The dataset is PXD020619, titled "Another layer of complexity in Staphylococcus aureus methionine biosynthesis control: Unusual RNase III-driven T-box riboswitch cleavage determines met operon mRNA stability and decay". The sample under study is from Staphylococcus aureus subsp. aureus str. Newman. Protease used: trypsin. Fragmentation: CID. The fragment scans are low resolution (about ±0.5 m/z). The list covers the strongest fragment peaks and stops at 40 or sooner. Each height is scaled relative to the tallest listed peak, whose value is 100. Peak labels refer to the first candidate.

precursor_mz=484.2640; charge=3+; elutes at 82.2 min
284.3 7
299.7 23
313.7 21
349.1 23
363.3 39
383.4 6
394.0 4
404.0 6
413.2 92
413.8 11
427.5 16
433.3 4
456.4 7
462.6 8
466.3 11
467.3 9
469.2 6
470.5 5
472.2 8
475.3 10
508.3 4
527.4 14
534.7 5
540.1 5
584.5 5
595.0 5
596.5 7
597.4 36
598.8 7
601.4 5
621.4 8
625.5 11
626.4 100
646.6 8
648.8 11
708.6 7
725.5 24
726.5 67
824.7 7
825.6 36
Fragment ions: 284.3 y2, 383.4 y3, 597.4 y5, 726.5 y6, 825.6 y7, 413.2 y7²⁺, 456.4 b4, 527.4 b5, 626.4 b6, 313.7 b6²⁺, 725.5 b7, 363.3 b7²⁺, 584.5 b11²⁺, 648.8 b12²⁺
Call: GK[+8.0142]FDAVVEDVVEK[+8.0142]
Reliability: 99%
Modified residues: a heavy SILAC label on K2 and a heavy SILAC label on K13; Intensity explained: 68%; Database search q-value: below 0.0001; Protein: Protein translocase subunit SecA 1 (secA1, A6QF62); Residues: 419-431; Stretches of unproven order: G1-D4, D9-V10